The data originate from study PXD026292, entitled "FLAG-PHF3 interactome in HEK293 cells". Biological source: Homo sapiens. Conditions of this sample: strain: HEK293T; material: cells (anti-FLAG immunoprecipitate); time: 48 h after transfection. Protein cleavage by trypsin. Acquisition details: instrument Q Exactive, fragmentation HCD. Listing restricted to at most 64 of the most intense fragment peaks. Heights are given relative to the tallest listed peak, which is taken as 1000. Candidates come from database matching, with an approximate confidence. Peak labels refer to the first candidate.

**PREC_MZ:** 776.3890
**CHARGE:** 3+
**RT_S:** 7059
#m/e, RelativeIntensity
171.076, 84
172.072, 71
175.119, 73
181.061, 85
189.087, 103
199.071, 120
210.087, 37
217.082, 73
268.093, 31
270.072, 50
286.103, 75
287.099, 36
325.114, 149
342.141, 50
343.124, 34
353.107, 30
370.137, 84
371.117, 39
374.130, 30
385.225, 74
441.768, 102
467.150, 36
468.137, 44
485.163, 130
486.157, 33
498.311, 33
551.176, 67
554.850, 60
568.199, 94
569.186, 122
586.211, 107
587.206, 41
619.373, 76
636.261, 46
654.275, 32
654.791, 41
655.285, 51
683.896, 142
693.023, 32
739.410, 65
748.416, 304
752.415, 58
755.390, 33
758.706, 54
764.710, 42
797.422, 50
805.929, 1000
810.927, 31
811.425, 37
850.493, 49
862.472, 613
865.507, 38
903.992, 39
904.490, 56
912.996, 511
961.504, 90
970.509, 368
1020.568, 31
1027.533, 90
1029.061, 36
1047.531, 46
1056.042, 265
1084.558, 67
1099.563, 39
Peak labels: 175.119 y1, 385.225 y6 2+, 441.768 y7 2+, 498.311 y8 2+, 554.850 y9 2+, 619.373 y10 2+, 683.896 y11 2+, 748.416 y12 2+, 805.929 y13 2+, 862.472 y14 2+, 912.996 y15 2+, 970.509 y16 2+, 1027.533 y17 2+, 1056.042 y18 2+, 1099.563 y19 2+, 217.082 b2, 752.415 y6-NH3, 865.507 y7-NH3, 739.410 y12-H2O 2+, 797.422 y13-NH3 2+, 903.992 y15-H2O 2+, 904.490 y15-NH3 2+, 961.504 y16-H2O 2+, 1047.531 y18-NH3 2+, 199.071 b2-H2O, 370.137 b4-H2O, 371.117 b4-NH3, 485.163 b5-H2O, 586.211 b6-H2O, 189.087 a2, 172.072 internal-GN, 287.099 internal-GND, 374.130 internal-SGND
First choice: ESGNDTIDEEELILPNRNLR, 99%
Modifications: none
Theoretical neutral mass: 2326.1401 Da
Error: +2.2 ppm
Matched intensity: 75%
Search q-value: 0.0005
Species: Homo sapiens